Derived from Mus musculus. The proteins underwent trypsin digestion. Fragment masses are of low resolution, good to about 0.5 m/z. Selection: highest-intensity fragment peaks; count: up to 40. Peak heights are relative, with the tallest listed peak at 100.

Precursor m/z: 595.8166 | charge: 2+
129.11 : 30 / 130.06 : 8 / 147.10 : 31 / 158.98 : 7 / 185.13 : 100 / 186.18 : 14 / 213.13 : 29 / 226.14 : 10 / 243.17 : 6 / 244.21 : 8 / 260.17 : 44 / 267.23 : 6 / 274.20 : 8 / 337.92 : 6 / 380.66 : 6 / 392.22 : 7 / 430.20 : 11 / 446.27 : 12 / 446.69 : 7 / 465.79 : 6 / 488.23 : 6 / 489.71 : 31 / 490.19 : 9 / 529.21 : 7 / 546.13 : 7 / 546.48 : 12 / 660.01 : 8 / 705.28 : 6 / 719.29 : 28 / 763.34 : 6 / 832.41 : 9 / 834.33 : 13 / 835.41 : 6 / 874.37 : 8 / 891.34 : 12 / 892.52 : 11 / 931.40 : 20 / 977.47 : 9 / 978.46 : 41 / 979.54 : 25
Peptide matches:
  VLSGEDKSN(+0.98)IK (prob. 0.98)
Formula: C50H87N13O20; Precursor error: -0.3 ppm; Backbone bonds with an ion: 7 of 10; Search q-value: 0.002; Observed mass: 1189.619 Da
Interpreted peaks:
129.11 : 30 y1-H2O / 130.06 : 8 ? / 147.10 : 31 y1 / 158.98 : 7 ? / 185.13 : 100 a2 / 186.18 : 14 ? / 213.13 : 29 b2 / 226.14 : 10 ? / 243.17 : 6 y2-NH3 / 244.21 : 8 ? / 260.17 : 44 y2 / 267.23 : 6 ? / 274.20 : 8 ? / 337.92 : 6 ? / 380.66 : 6 ? / 392.22 : 7 ? / 430.20 : 11 ? / 446.27 : 12 y8++ / 446.69 : 7 ? / 465.79 : 6 ? / 488.23 : 6 ? / 489.71 : 31 y9++ / 490.19 : 9 ? / 529.21 : 7 ? / 546.13 : 7 ? / 546.48 : 12 y10++ / 660.01 : 8 ? / 705.28 : 6 y6 / 719.29 : 28 ? / 763.34 : 6 ? / 832.41 : 9 ? / 834.33 : 13 y7 / 835.41 : 6 y7 M+1 / 874.37 : 8 y8-NH3 / 891.34 : 12 y8 / 892.52 : 11 ? / 931.40 : 20 b9 / 977.47 : 9 ? / 978.46 : 41 y9 / 979.54 : 25 y9 M+1